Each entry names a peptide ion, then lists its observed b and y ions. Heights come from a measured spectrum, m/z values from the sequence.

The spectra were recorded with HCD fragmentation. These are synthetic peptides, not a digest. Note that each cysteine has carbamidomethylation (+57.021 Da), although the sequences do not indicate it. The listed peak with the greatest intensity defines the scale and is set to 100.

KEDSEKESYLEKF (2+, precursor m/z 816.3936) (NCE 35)
1338.606	4 (b11)
1259.615	1 (y10)
1209.563	16 (b10)
1172.583	1 (y9)
1096.479	15 (b9)
1043.541	5 (y8)
933.416	9 (b8)
915.446	8 (y7)
846.384	10 (b7)
786.403	6 (y6)
752.346	3 (y12++)
733.854	10 (b12++)
717.341	17 (b6)
687.825	2 (y11++)
669.807	5 (b11++)
630.311	1 (y10++)
605.285	3 (b10++)
589.246	28 (b5)
548.743	4 (b9++)
536.308	8 (y4)
467.212	2 (b8++)
460.204	7 (b4)
423.696	2 (b7++)
423.224	18 (y3)
373.172	24 (b3)
294.181	100 (y2)
258.145	34 (b2)
166.086	5 (y1)

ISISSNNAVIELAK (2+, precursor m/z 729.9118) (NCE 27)
1345.732	11 (y13)
1258.700	16 (y12)
1145.616	100 (y11)
1128.589	10 (b11)
1058.584	61 (y10)
971.552	39 (y9)
857.509	26 (y8)
743.466	24 (y7)
672.429	26 (y6)
629.854	38 (y12++)
602.314	17 (b6)
573.361	12 (y5)
460.277	30 (y4)
401.239	9 (b4)
331.234	12 (y3)
314.207	8 (b3)
218.150	19 (y2)
201.123	91 (b2)
147.113	35 (y1)

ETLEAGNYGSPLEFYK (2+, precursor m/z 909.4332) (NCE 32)
1587.769	3 (y14)
1474.685	12 (y13)
1345.642	32 (y12)
1274.605	46 (y11)
1217.584	13 (y10)
1103.541	30 (y9)
1022.443	1 (b10)
940.477	68 (y8)
883.456	25 (y7)
878.389	3 (b8)
796.424	100 (y6)
715.326	3 (b7)
699.371	4 (y5)
601.283	5 (b6)
586.287	43 (y4)
544.261	6 (b5)
473.224	19 (b4)
457.245	67 (y3)
344.182	31 (b3)
310.176	51 (y2)
231.098	47 (b2)
147.113	27 (y1)